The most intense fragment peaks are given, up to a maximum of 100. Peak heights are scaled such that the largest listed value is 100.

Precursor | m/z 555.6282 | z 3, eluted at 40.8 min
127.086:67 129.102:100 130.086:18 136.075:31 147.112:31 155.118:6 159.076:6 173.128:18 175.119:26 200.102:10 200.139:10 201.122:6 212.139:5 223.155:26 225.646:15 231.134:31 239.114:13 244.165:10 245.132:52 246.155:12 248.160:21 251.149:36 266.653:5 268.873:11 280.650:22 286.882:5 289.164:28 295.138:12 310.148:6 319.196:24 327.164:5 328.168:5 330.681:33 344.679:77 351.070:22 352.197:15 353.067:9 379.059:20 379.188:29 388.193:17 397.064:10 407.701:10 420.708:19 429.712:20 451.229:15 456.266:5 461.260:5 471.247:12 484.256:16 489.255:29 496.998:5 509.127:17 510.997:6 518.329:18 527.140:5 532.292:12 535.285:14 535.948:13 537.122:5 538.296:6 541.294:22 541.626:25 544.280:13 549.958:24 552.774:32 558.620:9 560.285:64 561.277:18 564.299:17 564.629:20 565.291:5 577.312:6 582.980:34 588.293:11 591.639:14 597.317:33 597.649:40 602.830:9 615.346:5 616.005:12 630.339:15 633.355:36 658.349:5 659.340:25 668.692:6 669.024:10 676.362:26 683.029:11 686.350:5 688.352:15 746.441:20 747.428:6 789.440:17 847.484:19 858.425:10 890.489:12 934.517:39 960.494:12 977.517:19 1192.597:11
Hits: {"HLTHAQSTLDAK(carb)ATK": "85%"}
Modified residues: carbamylation on K12
Chemical formula: C70H117N23O24
Monoisotopic mass: 1663.8642 Da
Error: -0.8 ppm
Matched intensity: 42%
From protein: 3-beta-hydroxysteroid-Delta(8),Delta(7)-isomerase (EBP, Q15125)
Location: 210-224
Precursor neutral mass: 1663.863 Da
Fragment matches: y1-18 129.10; b6^2 344.68; b4^2 245.13; b2 251.15; b10^2 552.77; y2-17 231.13; y1 147.11; b7-18^2 379.19; b4 489.26; a2 223.16; y6 676.36; y6-17 659.34; y3 319.20; prec-17^3 549.96; b5^2 280.65; y2 248.16; b8-18^2 429.71; y9 977.52; y1-17 130.09; b7^2 388.19; y7 789.44; b6 688.35; b3 352.20; y8 890.49; y9-17 960.49; b4-18 471.25; b11^2 588.29; b8-18 858.43; int(THA) 310.15; y6-18 658.35; a4 461.26

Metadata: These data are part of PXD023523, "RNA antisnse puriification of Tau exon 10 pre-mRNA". Sample: Homo sapiens. The sample: strain: SH-SY5Y; material: cells; genotype: stably expressing Tau minigene; treatment: Tau minigene pre-mRNA probe pull-down; extract: RNA antisense purification after UV crosslinking. The digesting enzyme was trypsin. Setup: Q Exactive HF, HCD.